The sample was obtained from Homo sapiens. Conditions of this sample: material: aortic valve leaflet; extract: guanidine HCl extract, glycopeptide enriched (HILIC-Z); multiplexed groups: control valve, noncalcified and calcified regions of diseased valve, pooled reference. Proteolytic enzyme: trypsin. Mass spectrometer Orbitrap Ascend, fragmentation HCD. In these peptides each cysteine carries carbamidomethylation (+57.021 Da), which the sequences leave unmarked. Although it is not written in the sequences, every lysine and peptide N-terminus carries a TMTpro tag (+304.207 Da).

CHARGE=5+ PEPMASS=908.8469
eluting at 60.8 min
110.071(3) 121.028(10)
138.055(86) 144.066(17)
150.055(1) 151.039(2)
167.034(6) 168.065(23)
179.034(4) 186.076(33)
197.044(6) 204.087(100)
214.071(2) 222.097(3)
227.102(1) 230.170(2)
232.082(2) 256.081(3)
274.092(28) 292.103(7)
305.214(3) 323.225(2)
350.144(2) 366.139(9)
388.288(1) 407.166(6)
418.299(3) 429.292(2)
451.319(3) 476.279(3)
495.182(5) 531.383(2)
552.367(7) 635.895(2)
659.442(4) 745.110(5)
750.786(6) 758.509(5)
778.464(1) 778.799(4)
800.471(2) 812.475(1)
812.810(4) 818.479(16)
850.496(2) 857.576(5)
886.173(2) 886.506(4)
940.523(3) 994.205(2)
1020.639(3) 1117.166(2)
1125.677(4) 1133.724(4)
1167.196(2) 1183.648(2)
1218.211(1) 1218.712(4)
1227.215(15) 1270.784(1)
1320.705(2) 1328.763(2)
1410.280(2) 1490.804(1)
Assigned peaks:
| m/z | ion |
|---|---|
| 451.32 | y1 +K |
| 552.37 | y2 +T |
| 418.30 | b1 +L |
| 531.38 | b2 +L |
| 659.44 | b3 +Q |
| 758.51 | b4 +V |
| 857.58 | b5 +V |
| 1020.64 | b6 +Y |
| 1133.72 | b7 +L |
| 1270.78 | b8 +H |
| 635.90 | b8^2 |
| 138.06 | oxonium HexNAc fragment |
| 144.07 | oxonium HexNAc fragment |
| 168.07 | oxonium HexNAc-2H2O |
| 186.08 | oxonium HexNAc-H2O |
| 204.09 | oxonium HexNAc |
| 274.09 | oxonium NeuAc-H2O |
| 292.10 | oxonium NeuAc |
| 366.14 | oxonium HexHexNAc |
| 750.79 | Y0^3 |
| 818.48 | Y1^3 |
| 886.17 | Y2^3 |
| 994.21 | Y4^3 |
| 1125.68 | Y0^2 |
| 1227.22 | Y1^2 |
| 1328.76 | Y2^2 |
| 1490.80 | Y4^2 |
| 110.07 | Imm-H |
| 305.21 | cleaved tag |
| 886.51 | Y2^3 isotope |
ID: LLQVVYLHSNNITK plus an N-glycan near 2288 Da; its composition is open, taking the precursor as the M+2 isotope peak [very likely, 90%]
Neutral mass: 4539.198 Da